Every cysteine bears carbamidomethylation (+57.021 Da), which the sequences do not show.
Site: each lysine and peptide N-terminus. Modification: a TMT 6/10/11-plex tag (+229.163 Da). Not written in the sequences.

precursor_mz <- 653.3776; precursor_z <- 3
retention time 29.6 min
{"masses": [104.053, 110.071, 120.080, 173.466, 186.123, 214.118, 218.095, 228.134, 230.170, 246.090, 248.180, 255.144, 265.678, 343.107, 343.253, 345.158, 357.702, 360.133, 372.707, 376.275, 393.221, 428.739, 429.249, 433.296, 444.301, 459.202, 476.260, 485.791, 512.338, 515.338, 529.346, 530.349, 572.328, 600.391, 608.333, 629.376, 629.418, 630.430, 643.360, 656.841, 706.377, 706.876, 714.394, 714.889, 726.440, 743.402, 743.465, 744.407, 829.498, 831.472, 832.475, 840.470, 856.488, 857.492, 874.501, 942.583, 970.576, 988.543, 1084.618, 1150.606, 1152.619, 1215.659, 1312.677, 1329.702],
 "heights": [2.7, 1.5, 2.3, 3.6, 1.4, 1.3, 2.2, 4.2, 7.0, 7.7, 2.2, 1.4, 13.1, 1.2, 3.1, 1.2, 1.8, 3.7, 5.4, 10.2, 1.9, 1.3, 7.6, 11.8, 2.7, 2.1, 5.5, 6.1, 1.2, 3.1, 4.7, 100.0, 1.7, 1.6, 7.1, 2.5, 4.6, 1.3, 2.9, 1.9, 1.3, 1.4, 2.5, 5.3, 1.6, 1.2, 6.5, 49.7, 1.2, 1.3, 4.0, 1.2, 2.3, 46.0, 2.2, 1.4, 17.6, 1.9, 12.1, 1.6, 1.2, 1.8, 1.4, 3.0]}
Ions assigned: 376.275 -> y1 +K; 433.296 -> y2 +G; 530.349 -> y3 +P; 265.678 -> y3++; 629.418 -> y4 +V; 743.465 -> y5 +N; 874.501 -> y6 +M; 988.543 -> y7 +N; 343.253 -> b1 +I; 444.301 -> b2 +T; 515.338 -> b3 +A; 629.376 -> b4 +N; 744.407 -> b5 +D; 857.492 -> b6 +L; 970.576 -> b7 +L; 1084.618 -> b8 +N; 1215.659 -> b9 +M; 1329.702 -> b10 +N; 512.338 -> y3-H2O; 726.440 -> y5-NH3; 840.470 -> b6-NH3; 1312.677 -> b10-NH3; 829.498 -> a6; 942.583 -> a7; 186.123 -> int(NV-CO); 214.118 -> int(NV); 218.095 -> int(NM-CO); 228.134 -> int(LN); 246.090 -> int(NM); 345.158 -> int(MNV); 360.133 -> int(NMN); 459.202 -> int(NMNV); 104.053 -> Imm-M; 230.170 -> intact tag
Plausible peptides:
#1 ITANDLLNMNVPGK	confident
Chemical formula: C80[13C]8H150N20[15N]2O25S
Share of listed intensity explained: 80%
Backbone bonds with an ion: 13 of 13
Species: Chaetomium thermophilum
Observed mass: 1957.111 Da
Order not shown by the fragments: none

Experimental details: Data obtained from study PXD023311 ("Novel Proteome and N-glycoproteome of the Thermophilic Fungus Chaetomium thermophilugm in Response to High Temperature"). The sample was taken from Thermochaetoides thermophila. The sample: strain: CGMCC 3.17990; material: mycelium; medium: CCM medium; time: 3 days growth; temperature: 30, 50 and 55 °C mixed in one TMT set; fraction: 1. The proteins underwent trypsin digestion. Tandem mass spectra were obtained on Q Exactive Plus by means of HCD fragmentation.